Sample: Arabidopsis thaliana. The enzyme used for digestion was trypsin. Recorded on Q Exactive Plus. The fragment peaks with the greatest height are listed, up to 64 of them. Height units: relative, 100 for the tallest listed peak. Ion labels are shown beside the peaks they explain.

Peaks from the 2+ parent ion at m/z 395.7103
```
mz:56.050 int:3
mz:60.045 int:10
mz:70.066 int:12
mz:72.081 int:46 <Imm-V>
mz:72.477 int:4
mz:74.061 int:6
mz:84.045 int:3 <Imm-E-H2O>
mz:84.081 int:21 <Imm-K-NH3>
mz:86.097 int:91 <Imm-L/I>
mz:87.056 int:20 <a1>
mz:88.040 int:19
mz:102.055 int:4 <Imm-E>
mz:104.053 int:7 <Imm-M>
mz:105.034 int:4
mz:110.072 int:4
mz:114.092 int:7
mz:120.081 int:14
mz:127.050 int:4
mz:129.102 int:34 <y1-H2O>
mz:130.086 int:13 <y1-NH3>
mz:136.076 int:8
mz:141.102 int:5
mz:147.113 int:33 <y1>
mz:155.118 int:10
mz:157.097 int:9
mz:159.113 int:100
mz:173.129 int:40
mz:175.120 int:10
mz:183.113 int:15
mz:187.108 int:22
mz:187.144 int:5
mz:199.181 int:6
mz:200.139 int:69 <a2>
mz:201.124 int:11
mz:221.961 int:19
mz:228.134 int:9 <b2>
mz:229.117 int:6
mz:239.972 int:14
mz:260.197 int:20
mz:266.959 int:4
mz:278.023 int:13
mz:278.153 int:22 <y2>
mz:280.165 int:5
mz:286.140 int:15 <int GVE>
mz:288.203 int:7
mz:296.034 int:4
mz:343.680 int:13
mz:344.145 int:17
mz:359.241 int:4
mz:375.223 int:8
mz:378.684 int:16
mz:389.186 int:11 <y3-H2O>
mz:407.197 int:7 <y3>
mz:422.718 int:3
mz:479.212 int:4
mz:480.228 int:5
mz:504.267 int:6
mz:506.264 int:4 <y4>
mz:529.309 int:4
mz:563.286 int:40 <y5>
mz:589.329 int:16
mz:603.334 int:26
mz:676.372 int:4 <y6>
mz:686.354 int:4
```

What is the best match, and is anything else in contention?
NLGVEMK
Certainty: high
Close rivals: none close

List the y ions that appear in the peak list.
y1, y2, y3, y4, y5 and y6.

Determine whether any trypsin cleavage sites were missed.
None present.

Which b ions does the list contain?
b2.

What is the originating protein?
Transcription regulator (NOT1, F4HVV6), residues 1194 to 1200; number of other genes with the same peptide: 4.